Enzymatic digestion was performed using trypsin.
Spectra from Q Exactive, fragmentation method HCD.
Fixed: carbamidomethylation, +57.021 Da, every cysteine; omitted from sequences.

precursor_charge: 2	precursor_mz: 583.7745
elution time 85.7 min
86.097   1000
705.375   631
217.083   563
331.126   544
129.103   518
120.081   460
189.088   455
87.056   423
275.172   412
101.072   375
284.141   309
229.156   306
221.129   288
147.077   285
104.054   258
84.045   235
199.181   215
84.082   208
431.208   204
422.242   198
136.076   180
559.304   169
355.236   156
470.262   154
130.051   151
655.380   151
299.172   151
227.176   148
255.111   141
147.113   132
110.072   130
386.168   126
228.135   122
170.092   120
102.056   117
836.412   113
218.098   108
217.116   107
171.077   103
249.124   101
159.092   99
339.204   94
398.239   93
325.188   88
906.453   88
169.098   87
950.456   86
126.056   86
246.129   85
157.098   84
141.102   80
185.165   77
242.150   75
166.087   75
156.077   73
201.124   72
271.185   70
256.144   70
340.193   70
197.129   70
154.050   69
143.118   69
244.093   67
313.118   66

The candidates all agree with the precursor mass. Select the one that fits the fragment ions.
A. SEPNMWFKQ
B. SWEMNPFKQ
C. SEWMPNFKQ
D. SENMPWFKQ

D fits best.

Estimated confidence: high
Annotated peaks: 147.077 y1 +Q | 275.172 y2 +K | 422.242 y3 +F | 705.375 y5 +PW | 836.412 y6 +M | 950.456 y7 +N | 217.083 b2 +SE | 331.126 b3 +N | 130.051 y1-NH3 | 313.118 b3-H2O | 189.088 a2 | 431.208 internal-PWF | 559.304 internal-PWFK | 84.045 imm. E-H2O | 84.082 imm. K-NH3 | 87.056 imm. N | 101.072 imm. Q | 102.056 imm. E | 104.054 imm. M | 120.081 imm. F | 159.092 imm. W